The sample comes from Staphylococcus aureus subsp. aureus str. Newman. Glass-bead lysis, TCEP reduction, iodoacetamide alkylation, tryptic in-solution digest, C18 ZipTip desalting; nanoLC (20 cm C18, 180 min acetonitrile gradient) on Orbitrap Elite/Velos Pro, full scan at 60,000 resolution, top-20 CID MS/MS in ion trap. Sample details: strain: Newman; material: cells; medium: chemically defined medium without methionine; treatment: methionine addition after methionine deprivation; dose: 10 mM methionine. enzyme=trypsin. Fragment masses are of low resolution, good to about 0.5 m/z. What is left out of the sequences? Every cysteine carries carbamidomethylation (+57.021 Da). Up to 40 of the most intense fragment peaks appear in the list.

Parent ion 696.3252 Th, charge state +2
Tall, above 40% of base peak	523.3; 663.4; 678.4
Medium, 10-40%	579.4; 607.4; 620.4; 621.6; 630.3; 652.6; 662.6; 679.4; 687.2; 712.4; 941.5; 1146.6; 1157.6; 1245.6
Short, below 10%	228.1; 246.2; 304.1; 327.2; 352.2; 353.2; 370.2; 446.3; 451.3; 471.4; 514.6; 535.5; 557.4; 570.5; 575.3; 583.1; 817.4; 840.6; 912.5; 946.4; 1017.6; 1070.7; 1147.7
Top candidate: SFSETQHEAEVK
How sure: 99%
Alternative assignments: n/a
Backbone bonds with an ion: 10 of 11; Measured neutral mass: 1390.636 Da; Stretches of unproven order: S1-F2
Peak labels: 228.1 y_2-H2O, 246.2 y_2, 304.1 b_3-H2O, 446.3 y_4, 451.3 b_4, 471.4 y_8++, 557.4 y_5-H2O, 570.5 y_10-H2O++, 575.3 y_5, 579.4 y_10++, 687.2 precursor-H2O++, 712.4 y_6, 817.4 b_7, 840.6 y_7, 941.5 y_8, 946.4 b_8, 1017.6 b_9, 1070.7 y_9, 1146.6 b_10, 1147.7 b_10 M+1, 1157.6 y_10, 1245.6 b_11